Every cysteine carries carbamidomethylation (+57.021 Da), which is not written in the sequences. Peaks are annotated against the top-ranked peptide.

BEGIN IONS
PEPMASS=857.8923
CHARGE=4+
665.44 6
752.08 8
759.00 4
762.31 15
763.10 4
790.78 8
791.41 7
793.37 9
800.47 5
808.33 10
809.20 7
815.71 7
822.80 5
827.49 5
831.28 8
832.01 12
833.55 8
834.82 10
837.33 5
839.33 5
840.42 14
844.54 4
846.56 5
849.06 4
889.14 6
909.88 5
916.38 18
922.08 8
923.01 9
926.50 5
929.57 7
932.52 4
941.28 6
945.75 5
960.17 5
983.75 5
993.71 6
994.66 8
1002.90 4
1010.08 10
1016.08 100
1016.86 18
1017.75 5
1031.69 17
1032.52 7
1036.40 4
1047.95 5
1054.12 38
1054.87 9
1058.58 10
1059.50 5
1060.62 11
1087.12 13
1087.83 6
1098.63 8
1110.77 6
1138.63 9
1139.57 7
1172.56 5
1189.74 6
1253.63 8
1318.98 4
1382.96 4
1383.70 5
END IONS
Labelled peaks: 665.44: b7, 793.37: y19^3+, 808.33: y13^2+, 844.54: y7, 922.08: y22^3+, 929.57: y15^2+, 1016.08: y25^3+, 1054.12: y26^3+, 1058.58: y17^2+, 1087.12: y27^3+, 1138.63: y18^2+, 1253.63: y20^2+
ID: VAVNPAIEEETCEEELIDFVHCVDHCVSK
Estimated confidence: 99%
Error: +0.9 ppm | Explained intensity: 37% | Bonds covered: 11 of 28 | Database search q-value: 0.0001 | Residues whose order the peaks leave open: V1-A2, P5-I7, E15-L16, I17-C22, V23-K29

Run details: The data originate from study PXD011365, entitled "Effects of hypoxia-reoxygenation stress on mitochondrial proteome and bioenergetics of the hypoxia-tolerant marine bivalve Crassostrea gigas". The sample was obtained from Magallana gigas. The sample: material: gill mitochondria; extract: phosphoprotein-enriched mitochondrial proteins. Digestion was done with trypsin. Fragments were measured at unit resolution, so match them within 0.5 m/z.